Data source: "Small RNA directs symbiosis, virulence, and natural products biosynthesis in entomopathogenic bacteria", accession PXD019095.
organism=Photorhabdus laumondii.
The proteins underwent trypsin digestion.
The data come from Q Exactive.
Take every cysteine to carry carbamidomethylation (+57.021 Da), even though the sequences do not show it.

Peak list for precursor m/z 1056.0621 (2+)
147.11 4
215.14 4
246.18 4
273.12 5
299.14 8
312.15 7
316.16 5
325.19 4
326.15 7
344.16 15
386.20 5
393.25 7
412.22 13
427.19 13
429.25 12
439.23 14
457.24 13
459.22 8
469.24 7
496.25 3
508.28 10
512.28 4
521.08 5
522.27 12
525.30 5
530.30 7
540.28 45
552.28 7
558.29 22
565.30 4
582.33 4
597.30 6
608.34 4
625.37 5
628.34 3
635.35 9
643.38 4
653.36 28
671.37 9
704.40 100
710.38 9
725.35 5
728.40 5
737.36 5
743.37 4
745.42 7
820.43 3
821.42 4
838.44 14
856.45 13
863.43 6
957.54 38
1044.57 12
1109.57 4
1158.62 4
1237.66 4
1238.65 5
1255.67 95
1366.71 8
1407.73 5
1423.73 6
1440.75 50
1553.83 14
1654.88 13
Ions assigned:
mz,ion
147.11,y(1)
246.18,y(2)
393.25,y(3)
508.28,y(4)
704.40,y(6)
957.54,y(9)
1044.57,y(10)
1158.62,y(11)
1255.67,y(12)
628.34,y(12)^2
1440.75,y(14)
1553.83,y(15)
1654.88,y(16)
273.12,b(4)
344.16,b(5)
457.24,b(6)
558.29,b(7)
671.37,b(8)
728.40,b(9)
856.45,b(10)
1407.73,b(16)
1237.66,y(12)-H2O
1238.65,y(12)-NH3
1366.71,y(13)-NH3
1423.73,y(14)-NH3
326.15,b(5)-H2O
439.23,b(6)-H2O
540.28,b(7)-H2O
653.36,b(8)-H2O
710.38,b(9)-H2O
838.44,b(10)-H2O
316.16,a(5)
429.25,a(6)
530.30,a(7)
643.38,a(8)
215.14,LT internal
299.14,PNS internal
312.15,PVD internal
427.19,QPNS internal
459.22,PVDF internal
552.28,PNSPGV internal
565.30,PGVPVD internal
Possible peptides:
1) AGSGALTIGQPNSPGVPVDFVK | confident, 99%
Elemental formula: C94H151N25O30
Monoisotopic mass: 2110.1059 Da
Explained intensity: 84%
Cleavages seen: 15 of 21
Neutral mass: 2110.110 Da
Order not fixed by the main ion series: A1-G4, P14-V16, P17-V18